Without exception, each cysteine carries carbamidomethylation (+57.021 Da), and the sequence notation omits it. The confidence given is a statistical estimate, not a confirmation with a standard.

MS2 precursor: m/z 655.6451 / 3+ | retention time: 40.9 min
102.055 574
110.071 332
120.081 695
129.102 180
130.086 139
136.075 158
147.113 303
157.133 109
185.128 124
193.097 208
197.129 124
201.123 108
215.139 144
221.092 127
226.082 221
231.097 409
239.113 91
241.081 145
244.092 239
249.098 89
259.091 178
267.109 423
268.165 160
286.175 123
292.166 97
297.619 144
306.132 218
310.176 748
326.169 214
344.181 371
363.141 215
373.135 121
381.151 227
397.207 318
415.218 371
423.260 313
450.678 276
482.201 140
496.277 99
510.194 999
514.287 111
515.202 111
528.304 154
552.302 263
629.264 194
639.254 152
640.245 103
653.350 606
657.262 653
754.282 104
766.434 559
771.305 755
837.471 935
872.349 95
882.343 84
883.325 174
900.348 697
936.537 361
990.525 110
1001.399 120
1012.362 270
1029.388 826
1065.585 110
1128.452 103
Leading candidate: HENEFNEEVALTEIYK [99%]
Calculated mass: 1963.9163 Da
Mass error: -1.5 ppm
Share of listed intensity explained: 91%
Observed mass: 1963.913 Da
Fragment matches:
102.055 574 imm. E
110.071 332 imm. H
120.081 695 imm. F
129.102 180 y1-H2O
130.086 139 y1-NH3
136.075 158 imm. Y
147.113 303 y1
157.133 109 int. AL-CO
185.128 124 int. AL
193.097 208 n/a
197.129 124 int. LT-H2O
201.123 108 n/a
215.139 144 int. LT
221.092 127 n/a
226.082 221 int. EN-H2O
231.097 409 int. TE
239.113 91 a2
241.081 145 int. EE-H2O
244.092 239 int. EN
249.098 89 b2-H2O
259.091 178 int. EE
267.109 423 b2
268.165 160 int. ALT-H2O
286.175 123 int. ALT
292.166 97 y2-H2O
297.619 144 n/a
306.132 218 n/a
310.176 748 y2
326.169 214 int. LTE-H2O
344.181 371 int. LTE
363.141 215 b3-H2O
373.135 121 int. ENE
381.151 227 b3
397.207 318 n/a
415.218 371 int. ALTE
423.260 313 y3
450.678 276 b7++
482.201 140 a4
496.277 99 n/a
510.194 999 b4
514.287 111 n/a
515.202 111 b8++
528.304 154 n/a
552.302 263 y4
629.264 194 a5
639.254 152 b5-H2O
640.245 103 n/a
653.350 606 y5
657.262 653 b5
754.282 104 b6-NH3
766.434 559 y6
771.305 755 b6
837.471 935 y7
872.349 95 a7
882.343 84 b7-H2O
883.325 174 b7-NH3
900.348 697 b7
936.537 361 y8
990.525 110 n/a
1001.399 120 a8
1012.362 270 b8-NH3
1029.388 826 b8
1065.585 110 y9
1128.452 103 b9

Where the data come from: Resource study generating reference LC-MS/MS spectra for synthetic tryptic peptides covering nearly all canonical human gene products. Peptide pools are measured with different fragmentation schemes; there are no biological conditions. Conditions of this sample: run type: standard. Fragmentation was carried out by HCD. These are synthetic peptides, not a digest.